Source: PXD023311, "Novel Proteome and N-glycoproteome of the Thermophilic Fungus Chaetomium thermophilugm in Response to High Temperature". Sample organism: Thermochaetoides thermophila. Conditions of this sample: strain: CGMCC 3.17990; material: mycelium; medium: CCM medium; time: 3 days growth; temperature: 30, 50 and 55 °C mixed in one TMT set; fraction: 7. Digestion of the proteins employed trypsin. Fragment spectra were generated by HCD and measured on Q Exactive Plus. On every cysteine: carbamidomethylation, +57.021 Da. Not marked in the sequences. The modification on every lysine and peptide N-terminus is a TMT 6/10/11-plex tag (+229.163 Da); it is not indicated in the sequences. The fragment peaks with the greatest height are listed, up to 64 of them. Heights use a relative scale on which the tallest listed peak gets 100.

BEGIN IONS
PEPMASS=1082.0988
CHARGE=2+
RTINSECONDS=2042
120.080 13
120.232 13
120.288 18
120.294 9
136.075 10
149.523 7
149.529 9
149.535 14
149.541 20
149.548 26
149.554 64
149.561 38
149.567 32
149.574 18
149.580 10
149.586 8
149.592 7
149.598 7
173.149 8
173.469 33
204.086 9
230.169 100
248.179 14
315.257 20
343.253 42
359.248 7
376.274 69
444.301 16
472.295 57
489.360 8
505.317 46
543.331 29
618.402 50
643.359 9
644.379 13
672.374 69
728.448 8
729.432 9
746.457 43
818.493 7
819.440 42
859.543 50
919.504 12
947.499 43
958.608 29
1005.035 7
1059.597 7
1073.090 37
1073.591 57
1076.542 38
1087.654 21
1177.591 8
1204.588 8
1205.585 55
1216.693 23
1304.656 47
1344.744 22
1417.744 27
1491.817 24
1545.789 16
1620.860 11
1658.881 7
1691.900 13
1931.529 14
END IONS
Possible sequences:
1) LEAEFQEEVLQLEK, probability 0.99
Theoretical neutral mass: 2162.1876 Da | Backbone bonds with an ion: 13 of 13 | Protein: Putative nucleosome assembly protein (CTHT_0028090, G0S7G8) | Species: Chaetomium thermophilum | Order not fixed by the main ion series: none
Fragment annotation: 120.080 (F immonium), 230.169 (tag ion), 315.257 (a1), 343.253 (b1), 359.248 (y1-17), 376.274 (y1), 444.301 (a2), 472.295 (b2), 505.317 (y2), 543.331 (b3), 618.402 (y3), 644.379 (a4), 672.374 (b4), 728.448 (y4-18), 729.432 (y4-17), 746.457 (y4), 819.440 (b5), 859.543 (y5), 919.504 (a6), 947.499 (b6), 958.608 (y6), 1073.090 (prec-18^2), 1073.591 (prec-17^2), 1076.542 (b7), 1087.654 (y7), 1177.591 (a8), 1205.585 (b8), 1216.693 (y8), 1304.656 (b9), 1344.744 (y9), 1417.744 (b10), 1491.817 (y10), 1545.789 (b11), 1620.860 (y11), 1658.881 (b12), 1691.900 (y12)